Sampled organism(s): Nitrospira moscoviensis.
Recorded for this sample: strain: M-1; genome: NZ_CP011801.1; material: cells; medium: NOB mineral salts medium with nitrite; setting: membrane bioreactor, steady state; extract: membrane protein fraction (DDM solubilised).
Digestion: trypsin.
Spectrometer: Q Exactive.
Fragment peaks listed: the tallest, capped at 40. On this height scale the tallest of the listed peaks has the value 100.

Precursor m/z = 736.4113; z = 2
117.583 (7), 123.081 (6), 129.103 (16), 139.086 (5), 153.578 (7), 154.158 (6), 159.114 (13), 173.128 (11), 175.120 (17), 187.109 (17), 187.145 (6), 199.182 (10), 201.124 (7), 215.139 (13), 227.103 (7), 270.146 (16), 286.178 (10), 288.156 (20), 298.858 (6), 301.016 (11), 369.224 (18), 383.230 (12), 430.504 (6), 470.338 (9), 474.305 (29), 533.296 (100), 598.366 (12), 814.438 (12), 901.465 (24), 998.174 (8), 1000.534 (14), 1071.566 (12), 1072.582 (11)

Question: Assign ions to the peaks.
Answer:
y1 +R	175.12
y3 +PP	369.22
y5 +KT	598.37
y7 +TD	814.44
y8 +S	901.47
y9 +V	1000.53
y10 +A	1071.57
b2 +SV	187.11
b3 +T	288.16
b3-H2O	270.15
b4-H2O	383.23
a2	159.11
int(TLA)	286.18

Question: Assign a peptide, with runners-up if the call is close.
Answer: SVTLAVSTDKTPPR, firm

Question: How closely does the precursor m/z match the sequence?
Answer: With a calculated m/z of 736.4094, the error comes to +2.6 ppm.